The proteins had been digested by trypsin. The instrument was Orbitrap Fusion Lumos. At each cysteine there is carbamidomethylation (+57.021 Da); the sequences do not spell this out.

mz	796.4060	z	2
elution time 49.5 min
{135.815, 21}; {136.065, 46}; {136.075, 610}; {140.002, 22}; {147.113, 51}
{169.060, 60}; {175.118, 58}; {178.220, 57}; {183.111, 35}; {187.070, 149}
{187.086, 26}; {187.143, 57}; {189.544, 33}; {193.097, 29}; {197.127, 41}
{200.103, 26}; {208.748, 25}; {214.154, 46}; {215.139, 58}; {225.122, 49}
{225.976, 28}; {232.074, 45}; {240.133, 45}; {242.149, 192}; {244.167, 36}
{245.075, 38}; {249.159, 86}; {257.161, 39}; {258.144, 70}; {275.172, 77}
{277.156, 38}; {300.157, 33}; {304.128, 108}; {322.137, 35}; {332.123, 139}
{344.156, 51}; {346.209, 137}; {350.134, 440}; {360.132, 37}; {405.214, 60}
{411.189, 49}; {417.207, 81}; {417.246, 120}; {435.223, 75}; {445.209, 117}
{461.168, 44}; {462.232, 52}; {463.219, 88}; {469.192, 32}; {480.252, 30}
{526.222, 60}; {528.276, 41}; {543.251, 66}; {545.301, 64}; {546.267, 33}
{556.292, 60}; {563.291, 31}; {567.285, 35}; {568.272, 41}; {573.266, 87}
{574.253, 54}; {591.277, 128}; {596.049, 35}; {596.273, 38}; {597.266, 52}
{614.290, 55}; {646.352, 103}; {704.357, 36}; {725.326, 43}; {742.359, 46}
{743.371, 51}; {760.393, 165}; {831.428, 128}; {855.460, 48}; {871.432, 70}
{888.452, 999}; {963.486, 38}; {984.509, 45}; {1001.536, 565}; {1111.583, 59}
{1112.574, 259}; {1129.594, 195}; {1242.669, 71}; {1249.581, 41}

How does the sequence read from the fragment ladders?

The neutral mass calculated from the precursor m/z 796.4060 and charge 2+ is 1590.797 Da.

y series | from C-terminus | start H2O + H+ (19.018):
y1 147.113: +128.095 = K
y2 275.172: +128.059 = Q
y3 346.209: +71.037 = A
y4 417.246: +71.037 = A
y5 545.301: +128.055 = Q
y6 646.352: +101.051 = T
y7 760.393: +114.041 = N
y8 831.428: +71.035 = A
y9 888.452: +57.024 = G
y10 1001.536: +113.084 = L/I
y11 1129.594: +128.058 = Q
y12 1242.669: +113.075 = L/I
From the final y ion to the full peptide (MH+): 349.14 = possibly W + Y

b series read N-terminus first; origin at a proton (1.007):
b(n) 187.070: +186.063 = possibly W, or A + D, or E + G
b(n) 350.134: +163.064 = Y
b(n) 463.219: +113.085 = L/I
b(n) 591.277: +128.058 = Q
b(n) 704.357: +113.080 = L/I

These steps get as far as [186.063]YLQLGANTQAAQK, leaving the gaps open. L is written for L/I.

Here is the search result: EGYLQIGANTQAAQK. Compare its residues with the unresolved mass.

186.063 = EG (calculated 186.064)
Peptide mass: 1590.800 Da (calculated).

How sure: 99%
Peak assignments:
Imm-Y	136.08
y1	147.11
b2-18	169.06
b2	187.07
int QA	200.10
int LQ-28	214.15
int LQ	242.15
int YL-28	249.16
y2-18	257.16
y2-17	258.14
y2	275.17
int YL	277.16
a3	322.14
b3-18	332.12
int NTQ	344.16
y3	346.21
b3	350.13
int YLQ	405.21
y4	417.25
a4	435.22
b4-18	445.21
int GYLQ	462.23
b4	463.22
y5-17	528.28
y5	545.30
y11-18^2+	556.29
b5-18	573.27
b5-17	574.25
b5	591.28
y6	646.35
b6	704.36
b7-18	743.37
y7	760.39
y8	831.43
y9-17	871.43
y9	888.45
y10-17	984.51
y10	1001.54
y11-18	1111.58
y11-17	1112.57
y11	1129.59
y12	1242.67